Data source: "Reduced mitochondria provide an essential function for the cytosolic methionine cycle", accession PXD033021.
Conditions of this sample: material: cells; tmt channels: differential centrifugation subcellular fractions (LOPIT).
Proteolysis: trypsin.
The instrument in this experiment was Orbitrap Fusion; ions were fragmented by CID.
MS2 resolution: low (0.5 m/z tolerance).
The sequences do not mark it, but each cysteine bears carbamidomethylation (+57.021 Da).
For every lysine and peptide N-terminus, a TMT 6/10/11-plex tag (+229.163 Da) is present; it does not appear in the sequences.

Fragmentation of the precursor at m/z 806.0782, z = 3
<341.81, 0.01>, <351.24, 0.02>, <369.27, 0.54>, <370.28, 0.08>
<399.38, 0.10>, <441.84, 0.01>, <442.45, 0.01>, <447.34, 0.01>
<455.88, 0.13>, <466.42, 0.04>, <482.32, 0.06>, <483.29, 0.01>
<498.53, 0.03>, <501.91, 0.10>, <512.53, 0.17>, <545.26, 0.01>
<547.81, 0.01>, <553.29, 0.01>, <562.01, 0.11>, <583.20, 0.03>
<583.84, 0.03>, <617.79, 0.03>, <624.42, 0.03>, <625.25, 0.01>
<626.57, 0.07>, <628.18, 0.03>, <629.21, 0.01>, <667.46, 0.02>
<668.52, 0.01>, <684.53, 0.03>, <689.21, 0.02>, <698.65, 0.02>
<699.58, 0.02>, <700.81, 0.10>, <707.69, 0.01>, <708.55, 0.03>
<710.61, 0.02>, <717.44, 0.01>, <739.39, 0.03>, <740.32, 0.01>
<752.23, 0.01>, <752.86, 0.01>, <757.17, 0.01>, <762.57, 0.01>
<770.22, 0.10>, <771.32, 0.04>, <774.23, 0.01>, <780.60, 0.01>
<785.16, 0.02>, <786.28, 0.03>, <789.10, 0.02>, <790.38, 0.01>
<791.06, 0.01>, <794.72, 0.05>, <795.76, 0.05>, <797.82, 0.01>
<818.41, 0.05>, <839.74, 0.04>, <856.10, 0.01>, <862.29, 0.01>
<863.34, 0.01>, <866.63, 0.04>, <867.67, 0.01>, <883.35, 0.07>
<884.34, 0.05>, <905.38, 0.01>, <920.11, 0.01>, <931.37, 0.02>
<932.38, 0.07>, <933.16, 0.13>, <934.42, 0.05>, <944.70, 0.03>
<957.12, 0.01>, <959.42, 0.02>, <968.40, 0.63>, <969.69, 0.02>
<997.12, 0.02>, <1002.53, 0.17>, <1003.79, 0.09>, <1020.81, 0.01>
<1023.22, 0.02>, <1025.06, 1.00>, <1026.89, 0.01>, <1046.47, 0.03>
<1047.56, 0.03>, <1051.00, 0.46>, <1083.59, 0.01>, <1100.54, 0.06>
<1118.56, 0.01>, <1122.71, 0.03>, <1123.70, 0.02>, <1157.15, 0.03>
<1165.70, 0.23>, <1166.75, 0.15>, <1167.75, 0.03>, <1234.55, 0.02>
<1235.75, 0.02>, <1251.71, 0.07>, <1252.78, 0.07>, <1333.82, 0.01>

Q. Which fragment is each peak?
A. [(351.24, "y3-H2O"), (369.27, "y3"), (370.28, "y3 iso1"), (482.32, "y4"), (483.29, "y4 iso1"), (501.91, "b7 2+"), (624.42, "y6"), (625.25, "y6 iso1"), (626.57, "y12 2+"), (667.46, "b10 2+"), (739.39, "y7"), (740.32, "y7 iso1"), (818.41, "b5"), (931.37, "b6"), (932.38, "b15 2+"), (968.40, "b16 2+"), (1002.53, "b7"), (1165.70, "b8"), (1166.75, "b8 iso1"), (1251.71, "y12")]

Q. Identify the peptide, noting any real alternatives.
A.
  AECVELAYPASWADAALPPR	99%

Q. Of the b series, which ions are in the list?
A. b5, b6, b7, b8, b10, b15 and b16.